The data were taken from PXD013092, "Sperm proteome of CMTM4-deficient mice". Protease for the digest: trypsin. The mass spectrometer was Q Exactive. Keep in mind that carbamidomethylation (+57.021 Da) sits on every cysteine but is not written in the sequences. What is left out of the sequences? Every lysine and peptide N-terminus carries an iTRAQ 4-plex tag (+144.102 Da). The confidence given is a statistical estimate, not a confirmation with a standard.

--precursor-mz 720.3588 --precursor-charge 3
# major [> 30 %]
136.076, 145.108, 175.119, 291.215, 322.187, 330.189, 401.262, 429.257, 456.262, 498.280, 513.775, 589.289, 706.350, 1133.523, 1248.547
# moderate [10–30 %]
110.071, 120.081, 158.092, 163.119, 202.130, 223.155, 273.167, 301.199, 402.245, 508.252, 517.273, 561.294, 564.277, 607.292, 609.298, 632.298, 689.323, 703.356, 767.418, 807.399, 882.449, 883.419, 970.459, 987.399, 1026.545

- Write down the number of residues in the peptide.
  Residue count: 15.

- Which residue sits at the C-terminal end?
  That is arginine (R).

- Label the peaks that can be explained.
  {"y1": 175.119, "y2": 322.187, "y4": 508.252, "y5": 609.298, "y6": 706.350, "y7": 807.399, "y8": 970.459, "y9": 1133.523, "y10": 1248.547, "b5^2+": 456.262, "b6": 1026.545, "b6^2+": 513.775, "y1-NH3": 158.092, "y6-NH3": 689.323, "int. KE": 402.245, "int. KEN[Deamidated]": 517.273, "int. KEN[Deamidated]D": 632.298, "immonium H": 110.071, "immonium F": 120.081, "immonium Y": 136.076, "cleaved tag": 145.108}

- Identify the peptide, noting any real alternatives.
  HIKEN[Deamidated]DYYTPTGEFR
Reliability: very strong, 98%
Alternatives: none in contention

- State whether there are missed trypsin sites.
  1, namely after K3.

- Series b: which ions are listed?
  b5 and b6.